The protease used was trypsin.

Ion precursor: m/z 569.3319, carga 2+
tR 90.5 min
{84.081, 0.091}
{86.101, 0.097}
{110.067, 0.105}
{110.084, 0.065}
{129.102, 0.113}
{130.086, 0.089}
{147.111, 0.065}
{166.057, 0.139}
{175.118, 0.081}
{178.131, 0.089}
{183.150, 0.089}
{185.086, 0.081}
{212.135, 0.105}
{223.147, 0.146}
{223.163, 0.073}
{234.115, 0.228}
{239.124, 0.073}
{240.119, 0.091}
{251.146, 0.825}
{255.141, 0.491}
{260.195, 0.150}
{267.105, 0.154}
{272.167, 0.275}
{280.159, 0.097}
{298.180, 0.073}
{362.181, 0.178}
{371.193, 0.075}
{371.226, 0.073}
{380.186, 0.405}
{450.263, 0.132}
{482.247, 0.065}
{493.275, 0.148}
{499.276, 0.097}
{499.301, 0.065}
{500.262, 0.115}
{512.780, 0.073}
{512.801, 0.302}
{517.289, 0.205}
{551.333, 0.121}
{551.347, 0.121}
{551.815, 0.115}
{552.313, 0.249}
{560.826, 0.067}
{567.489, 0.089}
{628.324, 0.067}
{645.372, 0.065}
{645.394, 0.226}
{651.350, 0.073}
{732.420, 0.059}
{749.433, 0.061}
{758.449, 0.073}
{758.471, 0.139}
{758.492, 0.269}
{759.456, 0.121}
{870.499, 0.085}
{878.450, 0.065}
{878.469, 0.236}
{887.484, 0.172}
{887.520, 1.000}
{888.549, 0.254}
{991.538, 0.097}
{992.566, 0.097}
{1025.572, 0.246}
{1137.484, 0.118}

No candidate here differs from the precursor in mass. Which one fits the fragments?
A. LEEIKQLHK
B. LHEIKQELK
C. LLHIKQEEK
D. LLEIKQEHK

Final answer: B, LHEIKQELK.

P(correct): 99%
Assigned peaks: 84.081 imm. K-NH3, 129.102 y1-H2O, 130.086 y1-NH3, 147.111 y1, 251.146 b2, 260.195 y2, 267.105 internal-HE, 362.181 b3-H2O, 371.226 y3-H2O, 380.186 b3, 493.275 b4, 499.276 y4-H2O, 500.262 y4-NH3, 512.801 y8++, 517.289 y4, 560.826 prec-NH3++, 645.394 y5, 749.433 b6, 758.471 y6, 870.499 y7-NH3, 878.469 b7, 887.520 y7, 991.538 b8